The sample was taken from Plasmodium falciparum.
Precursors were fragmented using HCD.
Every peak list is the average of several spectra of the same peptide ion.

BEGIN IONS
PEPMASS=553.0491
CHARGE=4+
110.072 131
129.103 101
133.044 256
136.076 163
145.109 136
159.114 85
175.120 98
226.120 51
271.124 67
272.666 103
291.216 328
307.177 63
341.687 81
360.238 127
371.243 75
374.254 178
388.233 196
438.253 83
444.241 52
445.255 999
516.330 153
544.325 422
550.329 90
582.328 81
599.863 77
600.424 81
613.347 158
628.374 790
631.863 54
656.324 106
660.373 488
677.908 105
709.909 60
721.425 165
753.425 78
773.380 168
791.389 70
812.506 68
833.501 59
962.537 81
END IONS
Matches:
- [+144.1021]-SGVGVC[+57.0215]SVGVMRPDLIM[+15.9949]K[+144.1021], probability 0.95
Elemental formula: C88[13C]6H165N25[15N]2O27S3 | Share of listed intensity explained: 76%
Peak assignments:
ion	m/z
immonium C(cam)	133.044
tag ion	145.109
y1	291.216
a3	360.238
y2-64	374.254
b3	388.233
y2	438.253
int GVMR	444.241
b4	445.255
a5	516.330
b5	544.325
y8-64^2+	550.329
y8^2+	582.328
y9-64^2+	599.863
y4-64	600.424
y10-64^2+	628.374
y9^2+	631.863
y10^2+	660.373
y11-64^2+	677.908
y11^2+	709.909
y12-64^2+	721.425
y12^2+	753.425
b7	791.389
y6-64	812.506